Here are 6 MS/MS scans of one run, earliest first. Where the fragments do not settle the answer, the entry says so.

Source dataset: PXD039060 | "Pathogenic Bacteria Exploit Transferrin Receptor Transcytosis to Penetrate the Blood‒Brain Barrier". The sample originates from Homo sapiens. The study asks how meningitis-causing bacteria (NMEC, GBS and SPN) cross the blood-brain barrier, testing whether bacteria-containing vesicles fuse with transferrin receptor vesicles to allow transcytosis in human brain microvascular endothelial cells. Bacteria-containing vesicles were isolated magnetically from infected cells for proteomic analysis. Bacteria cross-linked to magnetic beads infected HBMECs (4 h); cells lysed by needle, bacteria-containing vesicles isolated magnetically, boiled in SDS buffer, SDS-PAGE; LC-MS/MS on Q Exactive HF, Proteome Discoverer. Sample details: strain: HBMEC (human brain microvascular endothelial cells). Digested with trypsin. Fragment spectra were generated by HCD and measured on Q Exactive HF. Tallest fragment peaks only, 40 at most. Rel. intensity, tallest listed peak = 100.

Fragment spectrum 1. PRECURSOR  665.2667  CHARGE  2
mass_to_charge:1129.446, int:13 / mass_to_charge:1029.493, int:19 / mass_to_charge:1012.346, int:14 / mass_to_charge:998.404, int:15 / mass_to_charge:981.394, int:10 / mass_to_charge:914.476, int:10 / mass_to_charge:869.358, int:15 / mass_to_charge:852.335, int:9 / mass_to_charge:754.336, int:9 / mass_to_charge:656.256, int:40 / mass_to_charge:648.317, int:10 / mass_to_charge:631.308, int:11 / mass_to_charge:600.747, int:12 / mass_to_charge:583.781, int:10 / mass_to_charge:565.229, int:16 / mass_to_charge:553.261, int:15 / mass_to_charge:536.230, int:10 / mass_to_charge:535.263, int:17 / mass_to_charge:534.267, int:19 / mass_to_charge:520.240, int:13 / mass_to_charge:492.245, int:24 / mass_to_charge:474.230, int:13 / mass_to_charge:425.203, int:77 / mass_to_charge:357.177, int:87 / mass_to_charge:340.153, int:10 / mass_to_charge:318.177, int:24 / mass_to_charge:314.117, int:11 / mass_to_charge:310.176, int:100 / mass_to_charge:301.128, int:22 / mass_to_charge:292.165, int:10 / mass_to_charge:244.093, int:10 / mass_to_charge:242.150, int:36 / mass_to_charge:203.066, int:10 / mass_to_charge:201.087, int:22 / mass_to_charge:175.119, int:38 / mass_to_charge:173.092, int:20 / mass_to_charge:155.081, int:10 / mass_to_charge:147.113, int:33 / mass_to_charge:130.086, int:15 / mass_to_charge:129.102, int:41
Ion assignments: 129.102 = y1-H2O | 130.086 = y1-NH3 | 147.113 = y1 | 173.092 = a2 | 201.087 = b2 | 314.117 = b3-H2O | 318.177 = y3 | 565.229 = y10++ | 600.747 = y11++ | 656.256 = prec-H2O++ | 852.335 = y8-NH3 | 869.358 = y8 | 998.404 = y9 | 1012.346 = b9 | 1129.446 = y10
Putative peptide: EAMEDGEIDGNK, carrying a sodium ion in place of a proton (+21.982 Da) at an undetermined site (90%)

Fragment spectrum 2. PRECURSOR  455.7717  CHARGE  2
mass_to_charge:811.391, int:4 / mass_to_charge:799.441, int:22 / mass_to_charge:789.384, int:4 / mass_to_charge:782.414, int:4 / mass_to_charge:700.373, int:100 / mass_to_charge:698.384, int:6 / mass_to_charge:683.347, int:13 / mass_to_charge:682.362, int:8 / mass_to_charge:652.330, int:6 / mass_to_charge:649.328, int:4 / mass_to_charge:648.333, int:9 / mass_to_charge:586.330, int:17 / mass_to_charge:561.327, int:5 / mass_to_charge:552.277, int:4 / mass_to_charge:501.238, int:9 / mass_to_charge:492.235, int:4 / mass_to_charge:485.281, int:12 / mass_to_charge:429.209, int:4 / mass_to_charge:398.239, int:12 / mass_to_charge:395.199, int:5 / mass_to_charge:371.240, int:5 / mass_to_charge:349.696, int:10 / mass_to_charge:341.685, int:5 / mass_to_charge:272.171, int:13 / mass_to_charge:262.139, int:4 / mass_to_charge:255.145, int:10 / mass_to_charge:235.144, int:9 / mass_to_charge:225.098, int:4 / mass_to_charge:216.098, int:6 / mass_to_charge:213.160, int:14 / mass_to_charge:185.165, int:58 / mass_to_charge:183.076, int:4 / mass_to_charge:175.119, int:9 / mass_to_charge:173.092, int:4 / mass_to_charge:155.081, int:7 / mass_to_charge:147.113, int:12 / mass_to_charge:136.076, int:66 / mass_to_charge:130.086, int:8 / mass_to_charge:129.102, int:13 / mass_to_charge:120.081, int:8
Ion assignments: 129.102 = y1-H2O | 130.086 = y1-NH3 | 147.113 = y1 | 185.165 = a2 | 213.160 = b2 | 262.139 = y2 | 349.696 = y6++ | 561.327 = y5 | 698.384 = y6
Putative peptide: VLHSLVDK (65%)

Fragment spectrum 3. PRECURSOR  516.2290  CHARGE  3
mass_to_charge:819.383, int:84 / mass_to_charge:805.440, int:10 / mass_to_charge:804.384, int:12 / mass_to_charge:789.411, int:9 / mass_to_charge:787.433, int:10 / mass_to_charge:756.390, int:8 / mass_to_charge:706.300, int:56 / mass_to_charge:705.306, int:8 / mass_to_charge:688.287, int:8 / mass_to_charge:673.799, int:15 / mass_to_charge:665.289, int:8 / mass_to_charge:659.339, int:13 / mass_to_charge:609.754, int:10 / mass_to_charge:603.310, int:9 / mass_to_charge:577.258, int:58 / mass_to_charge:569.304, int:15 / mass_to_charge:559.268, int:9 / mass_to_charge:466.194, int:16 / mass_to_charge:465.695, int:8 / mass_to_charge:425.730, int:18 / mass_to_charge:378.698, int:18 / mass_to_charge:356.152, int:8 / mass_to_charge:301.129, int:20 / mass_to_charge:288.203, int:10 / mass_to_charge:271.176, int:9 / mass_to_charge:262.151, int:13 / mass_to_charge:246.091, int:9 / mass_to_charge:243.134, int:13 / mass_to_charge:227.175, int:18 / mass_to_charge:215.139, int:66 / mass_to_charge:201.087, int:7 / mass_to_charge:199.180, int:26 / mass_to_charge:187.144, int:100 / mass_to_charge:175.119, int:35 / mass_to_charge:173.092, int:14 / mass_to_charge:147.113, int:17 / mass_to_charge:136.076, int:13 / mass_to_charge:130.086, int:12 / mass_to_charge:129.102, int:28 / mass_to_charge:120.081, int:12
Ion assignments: 129.102 = y1-H2O | 130.086 = y1-NH3 | 147.113 = y1 | 173.092 = a2 | 201.087 = b2 | 559.268 = y5 | 665.289 = y14-NH3++ | 673.799 = y14++
Putative peptide: AEAGPEGVAPAPEGEK and a calcium ion in place of two protons (+37.947 Da), position not fixed by the fragments (40%)

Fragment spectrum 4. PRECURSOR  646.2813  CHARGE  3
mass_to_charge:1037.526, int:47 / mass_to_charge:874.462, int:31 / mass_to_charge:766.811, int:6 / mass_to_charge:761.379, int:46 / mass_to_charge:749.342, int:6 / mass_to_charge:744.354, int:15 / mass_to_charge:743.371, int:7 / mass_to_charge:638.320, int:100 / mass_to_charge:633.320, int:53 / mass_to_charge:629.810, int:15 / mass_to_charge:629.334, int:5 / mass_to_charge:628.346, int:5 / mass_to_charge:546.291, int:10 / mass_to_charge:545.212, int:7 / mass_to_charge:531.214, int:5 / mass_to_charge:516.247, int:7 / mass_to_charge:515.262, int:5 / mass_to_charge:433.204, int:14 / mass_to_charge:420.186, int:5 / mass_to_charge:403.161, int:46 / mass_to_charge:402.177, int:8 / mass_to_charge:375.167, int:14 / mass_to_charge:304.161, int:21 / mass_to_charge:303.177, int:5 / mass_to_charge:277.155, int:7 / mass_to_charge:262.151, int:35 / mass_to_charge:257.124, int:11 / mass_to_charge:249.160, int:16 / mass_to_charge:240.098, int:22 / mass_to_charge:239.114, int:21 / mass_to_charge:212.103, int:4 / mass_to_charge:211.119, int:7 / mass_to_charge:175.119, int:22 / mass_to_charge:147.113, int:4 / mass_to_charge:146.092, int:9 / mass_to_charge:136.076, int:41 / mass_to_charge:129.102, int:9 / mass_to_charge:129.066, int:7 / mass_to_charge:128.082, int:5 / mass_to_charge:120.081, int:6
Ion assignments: 136.076 = imm. Y | 175.119 = y1 | 249.160 = a2 | 277.155 = b2 | 303.177 = y2 | 749.342 = y6 | 766.811 = y12++
Putative peptide: LYQPEYQEVSTEEQR + a calcium ion in place of two protons (+37.947 Da) (site open) (40%)

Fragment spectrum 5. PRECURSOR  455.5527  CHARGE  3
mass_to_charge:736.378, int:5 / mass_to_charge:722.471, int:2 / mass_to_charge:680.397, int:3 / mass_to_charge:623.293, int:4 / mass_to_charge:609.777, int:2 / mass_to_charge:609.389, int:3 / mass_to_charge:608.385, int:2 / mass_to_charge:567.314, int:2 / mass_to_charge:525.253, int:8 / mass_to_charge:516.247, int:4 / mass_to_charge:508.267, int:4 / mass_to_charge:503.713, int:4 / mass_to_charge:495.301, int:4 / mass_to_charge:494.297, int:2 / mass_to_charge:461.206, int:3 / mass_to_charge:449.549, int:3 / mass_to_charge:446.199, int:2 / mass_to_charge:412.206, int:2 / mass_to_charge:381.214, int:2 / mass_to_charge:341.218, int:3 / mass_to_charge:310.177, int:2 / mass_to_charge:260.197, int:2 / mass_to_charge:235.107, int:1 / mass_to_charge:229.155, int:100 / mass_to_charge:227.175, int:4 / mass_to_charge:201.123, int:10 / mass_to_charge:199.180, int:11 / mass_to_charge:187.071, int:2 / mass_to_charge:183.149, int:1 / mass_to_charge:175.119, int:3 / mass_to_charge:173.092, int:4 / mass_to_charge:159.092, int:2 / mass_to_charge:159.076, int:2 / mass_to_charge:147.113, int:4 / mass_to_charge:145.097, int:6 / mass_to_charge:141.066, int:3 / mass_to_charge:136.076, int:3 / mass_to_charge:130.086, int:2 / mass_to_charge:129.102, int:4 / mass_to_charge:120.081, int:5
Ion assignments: no assignments
Putative peptide: no reliable match

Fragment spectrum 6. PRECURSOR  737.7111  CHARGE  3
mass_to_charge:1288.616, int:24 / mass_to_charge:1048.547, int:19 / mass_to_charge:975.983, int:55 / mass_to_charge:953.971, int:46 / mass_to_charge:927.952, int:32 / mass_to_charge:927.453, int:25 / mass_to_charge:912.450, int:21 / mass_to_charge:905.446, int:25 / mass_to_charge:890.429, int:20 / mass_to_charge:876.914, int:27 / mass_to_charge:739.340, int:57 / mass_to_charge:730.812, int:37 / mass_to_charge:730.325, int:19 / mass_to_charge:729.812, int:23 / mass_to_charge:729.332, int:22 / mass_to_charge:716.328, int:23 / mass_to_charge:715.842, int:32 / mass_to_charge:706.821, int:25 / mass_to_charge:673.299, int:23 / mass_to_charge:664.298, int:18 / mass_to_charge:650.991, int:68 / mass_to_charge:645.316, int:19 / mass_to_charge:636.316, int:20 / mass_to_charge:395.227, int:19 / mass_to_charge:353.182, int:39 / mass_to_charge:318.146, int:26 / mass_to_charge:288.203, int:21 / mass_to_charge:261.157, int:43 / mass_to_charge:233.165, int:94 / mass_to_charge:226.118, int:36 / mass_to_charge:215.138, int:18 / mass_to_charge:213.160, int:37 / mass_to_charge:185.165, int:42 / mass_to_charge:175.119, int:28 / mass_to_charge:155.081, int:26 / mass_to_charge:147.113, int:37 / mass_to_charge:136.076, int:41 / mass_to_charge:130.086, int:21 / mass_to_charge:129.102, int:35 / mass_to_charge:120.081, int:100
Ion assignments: no assignments
Putative peptide: not identified